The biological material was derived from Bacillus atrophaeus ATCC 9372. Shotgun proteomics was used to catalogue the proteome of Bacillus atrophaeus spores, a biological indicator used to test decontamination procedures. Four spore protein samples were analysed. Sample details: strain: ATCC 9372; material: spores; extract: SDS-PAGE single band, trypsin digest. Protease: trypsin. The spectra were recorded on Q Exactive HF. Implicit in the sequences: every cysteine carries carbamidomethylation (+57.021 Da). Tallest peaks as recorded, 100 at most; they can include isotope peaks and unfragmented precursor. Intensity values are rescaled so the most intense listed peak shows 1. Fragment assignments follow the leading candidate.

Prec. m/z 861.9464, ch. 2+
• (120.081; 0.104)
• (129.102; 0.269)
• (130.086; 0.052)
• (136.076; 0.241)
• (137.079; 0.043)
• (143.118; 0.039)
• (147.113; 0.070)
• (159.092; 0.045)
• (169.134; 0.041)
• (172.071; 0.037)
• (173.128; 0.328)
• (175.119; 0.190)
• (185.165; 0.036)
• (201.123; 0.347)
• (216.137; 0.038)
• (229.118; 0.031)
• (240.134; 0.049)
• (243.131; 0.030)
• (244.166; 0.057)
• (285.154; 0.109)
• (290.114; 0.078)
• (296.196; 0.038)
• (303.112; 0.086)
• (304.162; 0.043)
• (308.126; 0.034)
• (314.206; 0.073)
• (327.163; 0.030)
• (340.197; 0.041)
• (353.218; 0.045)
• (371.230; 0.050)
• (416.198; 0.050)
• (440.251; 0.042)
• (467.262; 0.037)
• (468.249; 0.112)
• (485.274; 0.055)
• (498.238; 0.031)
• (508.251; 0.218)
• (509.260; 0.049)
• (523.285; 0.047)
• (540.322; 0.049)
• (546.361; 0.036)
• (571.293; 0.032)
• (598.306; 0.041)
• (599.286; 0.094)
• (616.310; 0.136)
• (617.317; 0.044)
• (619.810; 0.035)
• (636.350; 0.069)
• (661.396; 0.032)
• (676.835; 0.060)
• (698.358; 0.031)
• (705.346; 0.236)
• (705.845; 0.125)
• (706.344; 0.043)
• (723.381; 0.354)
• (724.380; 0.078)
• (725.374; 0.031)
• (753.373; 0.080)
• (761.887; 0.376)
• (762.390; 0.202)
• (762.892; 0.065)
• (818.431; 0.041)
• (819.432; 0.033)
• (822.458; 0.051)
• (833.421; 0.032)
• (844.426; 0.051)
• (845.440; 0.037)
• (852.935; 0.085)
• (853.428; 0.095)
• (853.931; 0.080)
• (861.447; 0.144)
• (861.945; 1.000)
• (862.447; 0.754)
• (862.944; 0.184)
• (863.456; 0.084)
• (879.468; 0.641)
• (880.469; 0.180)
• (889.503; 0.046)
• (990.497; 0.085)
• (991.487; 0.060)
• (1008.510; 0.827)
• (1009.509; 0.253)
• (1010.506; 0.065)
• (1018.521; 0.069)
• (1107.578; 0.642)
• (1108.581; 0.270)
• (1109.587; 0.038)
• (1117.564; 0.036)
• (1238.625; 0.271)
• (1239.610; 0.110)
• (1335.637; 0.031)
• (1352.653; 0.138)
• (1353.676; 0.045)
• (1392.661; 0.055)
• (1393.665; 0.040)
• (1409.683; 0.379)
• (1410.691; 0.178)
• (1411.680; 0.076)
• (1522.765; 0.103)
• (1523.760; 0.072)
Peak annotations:
175.119  y1 +R
304.162  y2 +E
508.251  y4 +GF
636.350  y5 +K
723.381  y6 +S
822.458  y7 +V
879.468  y8 +G
1008.510  y9 +E
1107.578  y10 +V
1238.625  y11 +M
619.810  y11^2
1352.653  y12 +N
676.835  y12^2
1409.683  y13 +G
705.346  y13^2
1522.765  y14 +L
761.887  y14^2
818.431  y15^2 +L
201.123  b2 +SL
314.206  b3 +L
371.230  b4 +G
485.274  b5 +N
616.310  b6 +M
844.426  b8 +VE
990.497  y9-H2O
991.487  y9-NH3
1335.637  y12-NH3
1392.661  y13-NH3
753.373  y14-NH3^2
296.196  b3-H2O
353.218  b4-H2O
467.262  b5-H2O
468.249  b5-NH3
598.306  b6-H2O
599.286  b6-NH3
698.358  b7-NH3
173.128  a2
852.935  p-H2O^2
861.945  p^2
172.071  GN internal
229.118  VE internal
285.154  LGN internal
303.112  GNM internal
416.198  LGNM internal
120.081  imm F
617.317  b6 iso1
705.845  y13^2 iso1
706.344  y13^2 iso2
724.380  y6 iso1
762.390  y14^2 iso1
762.892  y14^2 iso2
862.447  p^2 iso1
862.944  p^2 iso2
880.469  y8 iso1
1009.509  y9 iso1
1010.506  y9 iso2
1108.581  y10 iso1
1109.587  y10 iso2
1393.665  y13-NH3 iso1
1410.691  y13 iso1
1523.760  y14 iso1
Candidates:
#1 SLLGNMVEGVSKGFER: almost certain, 99%
Modified residues: none | Formula: C74H123N21O24S | Precursor error: +0.7 ppm | Share of listed intensity explained: 81% | Backbone bonds with an ion: 14 of 15 | From protein: Large ribosomal subunit protein uL6 (rplF, A0ABM5M3Q7) | Residues: 71-86 | Taxon: Bacillus atrophaeus | Observed mass: 1721.878 Da | Residues the ladder does not order: G13-F14